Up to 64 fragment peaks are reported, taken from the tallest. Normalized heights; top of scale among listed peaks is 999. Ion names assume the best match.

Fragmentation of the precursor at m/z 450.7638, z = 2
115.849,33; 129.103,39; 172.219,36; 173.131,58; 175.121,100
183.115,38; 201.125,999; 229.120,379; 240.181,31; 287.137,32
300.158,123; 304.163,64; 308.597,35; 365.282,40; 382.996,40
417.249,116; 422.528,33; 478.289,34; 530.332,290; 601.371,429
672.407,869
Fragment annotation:
201.125,a2
672.407,y6
601.371,y5
229.120,b2
530.332,y4
300.158,b3
417.249,y3
175.121,y1
304.163,y2
287.137,y2-NH3
Sequence: DLAALIER
Confidence: confident, 99%
Close rivals: -
Molecular formula: C39H69N11O13
Calculated mass: 899.5076 Da
Error: +6.0 ppm
Explained intensity: 89%
Backbone bonds with an ion: 6 of 7
From protein: Sigma-54-dependent Fis family transcriptional regulator (C3Y92_09430, A0A4P6HJX1)
Position in protein: 159-166
Order taken from the database: D1-L2

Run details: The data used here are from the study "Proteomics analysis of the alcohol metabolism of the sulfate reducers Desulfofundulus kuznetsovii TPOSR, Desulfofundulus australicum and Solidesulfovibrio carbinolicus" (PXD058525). Conditions of this sample: material: cells; genotype: wild type; treatment: electron donor: ethanol; dose: 20 mM; medium: sulfate basal medium with cobalt and vitamin B12; time: mid-exponential phase. Digestion of the proteins employed trypsin. Fragmentation: HCD; instrument: Orbitrap Exploris 480.